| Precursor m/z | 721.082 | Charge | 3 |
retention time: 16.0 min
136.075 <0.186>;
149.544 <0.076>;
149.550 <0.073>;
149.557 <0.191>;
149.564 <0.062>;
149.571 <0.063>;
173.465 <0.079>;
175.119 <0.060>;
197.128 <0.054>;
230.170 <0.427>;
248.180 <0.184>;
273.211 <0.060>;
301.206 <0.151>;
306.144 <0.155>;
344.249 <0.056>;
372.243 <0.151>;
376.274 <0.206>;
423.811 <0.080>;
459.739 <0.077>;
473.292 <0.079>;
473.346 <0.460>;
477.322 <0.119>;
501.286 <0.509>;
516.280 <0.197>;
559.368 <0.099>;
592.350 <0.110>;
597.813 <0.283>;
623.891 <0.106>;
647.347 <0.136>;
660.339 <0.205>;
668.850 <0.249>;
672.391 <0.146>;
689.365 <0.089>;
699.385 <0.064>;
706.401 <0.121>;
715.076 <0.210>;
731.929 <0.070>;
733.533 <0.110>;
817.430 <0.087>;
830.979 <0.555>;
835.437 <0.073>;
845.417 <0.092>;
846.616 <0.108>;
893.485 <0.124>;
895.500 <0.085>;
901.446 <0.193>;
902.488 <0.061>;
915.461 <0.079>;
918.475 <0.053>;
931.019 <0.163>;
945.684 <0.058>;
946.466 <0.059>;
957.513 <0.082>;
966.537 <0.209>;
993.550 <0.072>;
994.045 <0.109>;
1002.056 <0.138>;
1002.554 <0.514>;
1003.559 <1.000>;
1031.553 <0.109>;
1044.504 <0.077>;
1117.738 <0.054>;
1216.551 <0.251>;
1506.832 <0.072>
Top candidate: [TMT6plex]-AAEPTSEEGDVLK[TMT6plex]K[TMT6plex] [high]
Mods: a TMT 6/10/11-plex tag on the N-terminus, a TMT 6/10/11-plex tag on K13 and a TMT 6/10/11-plex tag on K14
Elemental formula: C86[13C]12H164N19[15N]3O31
Monoisotopic mass: 2160.2246 Da
Explained intensity: 43%
Backbone bonds with an ion: 10 of 13
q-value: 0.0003
Source protein: MMS19 nucleotide excision repair protein (CTHT_0009200, G0S092)
Location: 533-546
Taxon: Chaetomium thermophilum
Annotation:
230.170,cleaved tag
273.211,a(1)
301.206,b(1)
344.249,a(2)
372.243,b(2)
376.274,y(1)
423.811,y(3)(2+)
473.292,a(3)
473.346,y(4)(2+)
501.286,b(3)
559.368,y(6)(2+)
623.891,y(7)(2+)
699.385,b(5)
715.076,prec-H2O(3+)
731.929,y(9)(2+)
733.533,y(2)
830.979,y(11)(2+)
846.616,y(3)
893.485,b(13)(2+)
895.500,y(12)(2+)
915.461,b(7)
931.019,y(13)(2+)
945.684,y(4)
1044.504,b(8)
1117.738,y(6)
1216.551,b(10)

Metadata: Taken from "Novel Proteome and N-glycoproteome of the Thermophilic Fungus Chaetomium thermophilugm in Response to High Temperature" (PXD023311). In terms of species, the sample is from Thermochaetoides thermophila. Digestion enzyme: trypsin. Measured on Q Exactive Plus (HCD).